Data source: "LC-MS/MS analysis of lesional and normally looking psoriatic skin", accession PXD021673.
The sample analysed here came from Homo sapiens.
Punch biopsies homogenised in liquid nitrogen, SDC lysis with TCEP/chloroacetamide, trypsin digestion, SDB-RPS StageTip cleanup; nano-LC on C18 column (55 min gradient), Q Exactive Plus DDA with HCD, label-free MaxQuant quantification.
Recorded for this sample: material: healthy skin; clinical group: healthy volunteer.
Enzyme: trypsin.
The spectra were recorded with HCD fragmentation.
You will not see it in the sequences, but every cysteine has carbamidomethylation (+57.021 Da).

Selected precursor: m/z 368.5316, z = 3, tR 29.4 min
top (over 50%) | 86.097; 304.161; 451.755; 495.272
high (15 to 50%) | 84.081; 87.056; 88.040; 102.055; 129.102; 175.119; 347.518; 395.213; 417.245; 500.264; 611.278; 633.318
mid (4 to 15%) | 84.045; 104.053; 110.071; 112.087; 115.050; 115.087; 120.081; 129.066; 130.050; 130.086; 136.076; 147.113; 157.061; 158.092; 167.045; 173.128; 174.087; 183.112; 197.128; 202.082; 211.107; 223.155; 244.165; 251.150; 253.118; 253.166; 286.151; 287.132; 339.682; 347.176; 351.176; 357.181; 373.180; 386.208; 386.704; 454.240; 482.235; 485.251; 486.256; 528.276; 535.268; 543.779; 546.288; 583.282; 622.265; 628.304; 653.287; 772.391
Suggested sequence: NSLRSEIER [firm, 99%]
PTMs: none; Error: -0.1 ppm; Matched intensity: 63%; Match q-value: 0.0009; Protein: Desmoplakin (DSP, P15924); Position in protein: 1893-1901; Species: Homo sapiens; Precursor neutral mass: 1102.573 Da; Residues the ladder does not order: none
Ions assigned:
86.097,imm. L/I
495.272,y8++
304.161,y2
451.755,y7++
175.119,y1
87.056,a1
395.213,y6++
417.245,y3
633.318,y5
102.055,imm. E
84.045,imm. E-H2O
286.151,y2-H2O
112.087,imm. R-NH3
174.087,a2
386.208,y6-H2O++
158.092,y1-NH3
528.276,y4-H2O
546.288,y4
202.082,b2
386.704,y6-NH3++
454.240,b4-NH3
772.391,y6-NH3
373.180,int(RSE)
287.132,y2-NH3